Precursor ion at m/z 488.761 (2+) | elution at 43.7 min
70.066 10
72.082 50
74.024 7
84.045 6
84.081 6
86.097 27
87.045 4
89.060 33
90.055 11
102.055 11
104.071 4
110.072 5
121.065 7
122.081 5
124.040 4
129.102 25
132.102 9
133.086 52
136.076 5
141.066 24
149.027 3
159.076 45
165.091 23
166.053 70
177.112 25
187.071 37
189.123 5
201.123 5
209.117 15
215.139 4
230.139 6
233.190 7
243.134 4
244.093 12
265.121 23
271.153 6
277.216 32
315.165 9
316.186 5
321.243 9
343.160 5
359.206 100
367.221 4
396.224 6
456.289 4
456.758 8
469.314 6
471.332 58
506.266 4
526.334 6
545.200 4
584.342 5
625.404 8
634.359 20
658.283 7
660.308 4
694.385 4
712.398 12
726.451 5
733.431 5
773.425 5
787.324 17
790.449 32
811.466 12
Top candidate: GEGVKLQVM(+15.99)
Posterior probability: 99%
Chemical formula: C41H73N11O14S; Calculated mass: 975.5059 Da; Backbone bonds with an ion: 7 of 8; From protein: Lysine--tRNA ligase (KARS1, Q15046); Taxon: Homo sapiens; Order not fixed by the main ion series: G1-E2
Peak assignments:
70.066 10 unknown
72.082 50 immonium V
74.024 7 unknown
84.045 6 immonium E-H2O
84.081 6 immonium K-NH3
86.097 27 immonium L/I
87.045 4 unknown
89.060 33 unknown
90.055 11 unknown
102.055 11 immonium E
104.071 4 unknown
110.072 5 unknown
121.065 7 unknown
122.081 5 unknown
124.040 4 unknown
129.102 25 unknown
132.102 9 unknown
133.086 52 unknown
136.076 5 unknown
141.066 24 unknown
149.027 3 unknown
159.076 45 a2
165.091 23 unknown
166.053 70 y1
177.112 25 unknown
187.071 37 b2
189.123 5 unknown
201.123 5 y2-CH4SO
209.117 15 unknown
215.139 4 unknown
230.139 6 unknown
233.190 7 unknown
243.134 4 unknown
244.093 12 b3
265.121 23 y2
271.153 6 unknown
277.216 32 unknown
315.165 9 a4
316.186 5 unknown
321.243 9 unknown
343.160 5 b4
359.206 100 unknown
367.221 4 y6++
396.224 6 unknown
456.289 4 unknown
456.758 8 parent-CH4SO++
469.314 6 internal VKLQ
471.332 58 unknown
506.266 4 y4
526.334 6 unknown
545.200 4 unknown
584.342 5 b6
625.404 8 unknown
634.359 20 y5
658.283 7 unknown
660.308 4 unknown
694.385 4 b7-H2O
712.398 12 b7
726.451 5 y7-CH4SO
733.431 5 y6
773.425 5 y7-NH3
787.324 17 unknown
790.449 32 y7
811.466 12 b8

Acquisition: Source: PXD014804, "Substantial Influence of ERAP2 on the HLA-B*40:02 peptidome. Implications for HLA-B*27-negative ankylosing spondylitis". The biological source of the sample is Homo sapiens. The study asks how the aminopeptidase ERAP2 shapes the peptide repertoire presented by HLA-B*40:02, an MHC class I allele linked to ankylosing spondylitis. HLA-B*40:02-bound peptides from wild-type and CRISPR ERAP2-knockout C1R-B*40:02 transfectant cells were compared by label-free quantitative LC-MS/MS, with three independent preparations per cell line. Take into account that no protease digestion was applied to these peptides. Instrument: Q Exactive, HCD.